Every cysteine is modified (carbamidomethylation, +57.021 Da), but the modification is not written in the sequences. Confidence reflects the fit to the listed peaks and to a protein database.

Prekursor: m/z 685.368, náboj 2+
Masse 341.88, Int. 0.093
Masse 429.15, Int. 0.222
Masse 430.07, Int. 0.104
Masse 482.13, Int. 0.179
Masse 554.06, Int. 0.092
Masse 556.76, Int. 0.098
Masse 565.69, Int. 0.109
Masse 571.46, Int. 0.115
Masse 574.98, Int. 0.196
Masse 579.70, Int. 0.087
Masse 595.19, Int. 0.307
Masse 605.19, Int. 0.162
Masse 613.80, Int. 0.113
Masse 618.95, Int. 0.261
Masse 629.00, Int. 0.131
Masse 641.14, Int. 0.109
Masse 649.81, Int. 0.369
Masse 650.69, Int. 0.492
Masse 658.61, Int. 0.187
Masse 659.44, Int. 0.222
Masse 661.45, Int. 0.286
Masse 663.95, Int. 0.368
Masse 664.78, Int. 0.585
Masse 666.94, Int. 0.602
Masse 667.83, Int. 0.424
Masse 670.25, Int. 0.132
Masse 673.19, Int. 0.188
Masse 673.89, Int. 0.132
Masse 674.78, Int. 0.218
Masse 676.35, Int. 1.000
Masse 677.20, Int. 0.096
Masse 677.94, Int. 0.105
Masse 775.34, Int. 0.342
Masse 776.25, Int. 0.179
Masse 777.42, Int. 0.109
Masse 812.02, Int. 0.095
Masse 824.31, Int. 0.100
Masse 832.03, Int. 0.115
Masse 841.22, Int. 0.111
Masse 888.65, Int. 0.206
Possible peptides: {"[+42.0106]-TNSHISLLDLSK": 0.99}
Formula: C59H100N16O21 | Theoretical neutral mass: 1368.7249 Da | Bonds covered: 4 of 11 | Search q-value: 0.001
Assigned peaks: {"p-H2O++": 676.35, "y7": 775.34, "b5": 595.19, "b4": 482.13, "y7 M+1": 776.25, "y11++": 613.80, "y10++": 556.76}

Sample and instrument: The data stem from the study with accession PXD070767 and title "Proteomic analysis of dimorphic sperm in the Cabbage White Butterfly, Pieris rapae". Organism of origin: Pieris rapae rapae. The digestion used trypsin. The peptide ions were fragmented by CID; the mass spectrometer was Orbitrap Fusion Lumos. Fragment masses are of low resolution, good to about 0.5 m/z.